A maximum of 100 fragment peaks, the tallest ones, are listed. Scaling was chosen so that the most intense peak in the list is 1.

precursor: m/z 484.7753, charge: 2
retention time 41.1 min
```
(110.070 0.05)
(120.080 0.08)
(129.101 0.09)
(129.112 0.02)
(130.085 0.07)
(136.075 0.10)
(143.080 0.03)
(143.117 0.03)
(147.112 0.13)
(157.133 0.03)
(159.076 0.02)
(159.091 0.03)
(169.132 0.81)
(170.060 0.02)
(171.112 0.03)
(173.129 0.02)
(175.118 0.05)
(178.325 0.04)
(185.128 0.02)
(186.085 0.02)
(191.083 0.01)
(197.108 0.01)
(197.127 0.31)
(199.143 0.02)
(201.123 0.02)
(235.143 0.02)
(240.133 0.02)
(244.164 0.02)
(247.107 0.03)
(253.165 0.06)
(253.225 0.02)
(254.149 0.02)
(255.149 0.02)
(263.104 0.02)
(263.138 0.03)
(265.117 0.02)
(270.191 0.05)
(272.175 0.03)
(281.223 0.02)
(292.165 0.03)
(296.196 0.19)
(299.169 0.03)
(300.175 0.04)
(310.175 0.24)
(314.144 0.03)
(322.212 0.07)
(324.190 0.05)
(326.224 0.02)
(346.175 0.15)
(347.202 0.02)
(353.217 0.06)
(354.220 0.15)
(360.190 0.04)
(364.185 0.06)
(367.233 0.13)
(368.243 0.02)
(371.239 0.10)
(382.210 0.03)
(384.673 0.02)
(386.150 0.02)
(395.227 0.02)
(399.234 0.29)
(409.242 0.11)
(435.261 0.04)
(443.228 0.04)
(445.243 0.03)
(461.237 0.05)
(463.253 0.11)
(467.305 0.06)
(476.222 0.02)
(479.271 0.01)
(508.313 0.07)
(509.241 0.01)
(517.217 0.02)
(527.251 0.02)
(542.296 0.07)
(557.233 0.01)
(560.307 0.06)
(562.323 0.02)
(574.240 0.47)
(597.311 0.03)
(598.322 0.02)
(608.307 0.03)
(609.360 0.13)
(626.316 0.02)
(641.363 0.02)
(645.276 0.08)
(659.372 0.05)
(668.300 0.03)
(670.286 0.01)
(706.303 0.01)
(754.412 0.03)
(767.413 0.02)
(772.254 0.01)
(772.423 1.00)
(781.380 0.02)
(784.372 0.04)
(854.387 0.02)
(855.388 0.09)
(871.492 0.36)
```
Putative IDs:
1. PVYTVVYK (confidence 99%)
Modified residues: none
Formula: C48H73N9O12
Calculated monoisotopic mass: 967.5379 Da
Share of listed intensity explained: 57%
Bonds covered: 7 of 7
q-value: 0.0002
Residues whose order the peaks leave open: none
Peak assignments: 147.112 is y_1, 310.175 is y_2, 409.242 is y_3, 508.313 is y_4, 609.360 is y_5, 772.423 is y_6, 871.492 is y_7, 197.127 is b_2, 360.190 is b_3, 461.237 is b_4, 560.307 is b_5, 659.372 is b_6, 129.101 is y_1-H2O, 130.085 is y_1-NH3, 292.165 is y_2-H2O, 754.412 is y_6-H2O, 443.228 is b_4-H2O, 542.296 is b_5-H2O, 641.363 is b_6-H2O, 169.132 is a_2, 173.129 is internal TV-CO, 199.143 is internal VV, 201.123 is internal TV, 235.143 is internal VY-CO, 247.107 is internal YT-H2O, 263.138 is internal VY, 265.117 is internal YT, 346.175 is internal VYT-H2O, 364.185 is internal VYT, 463.253 is internal VYTV, 136.075 is imm(Y)

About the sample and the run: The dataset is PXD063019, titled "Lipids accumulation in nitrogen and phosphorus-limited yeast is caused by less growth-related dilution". The study's record names Yarrowia lipolytica and Rhodotorula toruloides. The sample: strain: IFO0880; material: cells; method: label-free data-dependent acquisition, Orbitrap Fusion Lumos. Digestion was done with trypsin. The experiment used HCD for fragmentation.